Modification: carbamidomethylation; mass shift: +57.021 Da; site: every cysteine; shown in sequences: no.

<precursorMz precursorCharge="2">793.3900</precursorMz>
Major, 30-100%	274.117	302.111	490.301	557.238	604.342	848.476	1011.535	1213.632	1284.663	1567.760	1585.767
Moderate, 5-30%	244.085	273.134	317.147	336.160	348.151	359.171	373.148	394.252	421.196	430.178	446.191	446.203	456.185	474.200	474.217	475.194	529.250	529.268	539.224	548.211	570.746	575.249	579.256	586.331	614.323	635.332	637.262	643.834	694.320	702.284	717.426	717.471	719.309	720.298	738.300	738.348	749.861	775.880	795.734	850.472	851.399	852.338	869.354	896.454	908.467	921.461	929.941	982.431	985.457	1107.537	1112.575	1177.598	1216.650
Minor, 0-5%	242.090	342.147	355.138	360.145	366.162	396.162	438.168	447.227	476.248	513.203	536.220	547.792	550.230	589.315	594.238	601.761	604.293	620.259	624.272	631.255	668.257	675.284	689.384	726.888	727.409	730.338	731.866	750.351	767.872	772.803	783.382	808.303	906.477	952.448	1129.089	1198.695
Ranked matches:
- N[Deamidated]WATTYMINPFVK, 99%
Molecular formula: C75H108N16O20S
Error: +0.5 ppm
Bonds covered: 8 of 12
Protein match: Porin (SAMN05444388_101124, A0A1M5FVJ1)
Protein positions: 344-356
Species: Flavobacterium johnsoniae
Neutral mass: 1584.765 Da
Interpreted peaks:
274.117: a2
302.111: b2
355.138: b3-H2O
359.171: internal WAT
373.148: b3
446.203: a4
456.185: b4-H2O
474.200: b4
490.301: y4
547.792: y9-H2O²⁺
557.238: b5-H2O
575.249: b5
604.342: y5
717.426: y6
720.298: b6-H2O
738.300: b6
848.476: y7
852.338: b7-NH3
869.354: b7
982.431: b8
1011.535: y8
1112.575: y9
1213.632: y10
1284.663: y11
1585.767: precursor

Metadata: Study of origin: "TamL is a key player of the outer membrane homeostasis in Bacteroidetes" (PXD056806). Sample source (organism): Flavobacterium johnsoniae. Experimental condition: medium: CYE medium. Cleaved with trypsin. Mass spectrometer used: timsTOF Pro.